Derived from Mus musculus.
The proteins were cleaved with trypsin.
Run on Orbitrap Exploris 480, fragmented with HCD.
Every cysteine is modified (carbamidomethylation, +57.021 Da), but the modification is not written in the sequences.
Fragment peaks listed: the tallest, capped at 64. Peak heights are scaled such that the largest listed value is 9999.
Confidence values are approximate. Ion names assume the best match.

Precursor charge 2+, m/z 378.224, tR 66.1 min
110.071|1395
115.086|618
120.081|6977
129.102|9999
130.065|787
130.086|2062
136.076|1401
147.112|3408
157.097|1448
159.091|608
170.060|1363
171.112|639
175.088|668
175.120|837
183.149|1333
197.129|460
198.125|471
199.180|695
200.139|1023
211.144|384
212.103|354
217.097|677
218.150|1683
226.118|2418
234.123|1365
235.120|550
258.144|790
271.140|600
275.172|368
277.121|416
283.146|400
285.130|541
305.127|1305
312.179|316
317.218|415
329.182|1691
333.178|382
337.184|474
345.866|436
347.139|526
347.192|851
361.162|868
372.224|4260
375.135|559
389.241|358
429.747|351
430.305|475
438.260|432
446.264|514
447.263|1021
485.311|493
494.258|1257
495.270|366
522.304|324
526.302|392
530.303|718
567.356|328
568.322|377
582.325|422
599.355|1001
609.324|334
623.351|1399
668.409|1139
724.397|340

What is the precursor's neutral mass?
754.433 Da; that is (m/z − 1.00728) times 2.

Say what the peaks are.
129.102,a2
130.086,y1-NH3
147.112,y1
157.097,b2
258.144,y2-NH3
271.140,b3
275.172,y2
372.224,y3
485.311,y4
582.325,y5-NH3
599.355,y5

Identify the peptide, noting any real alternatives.
GVNLPQK 0.98

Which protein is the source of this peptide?
Phosphoglycerate kinase 1 (Pgk1, P09411), residues 178 to 184 (other genes whose proteins hold it: 1).

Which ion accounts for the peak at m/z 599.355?
m/z 599.355 is labelled y5, which refers to the last 5 residues (NLPQK), charge 1+.

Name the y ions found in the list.
y1, y2, y3, y4 and y5.

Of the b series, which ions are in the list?
b2 and b3.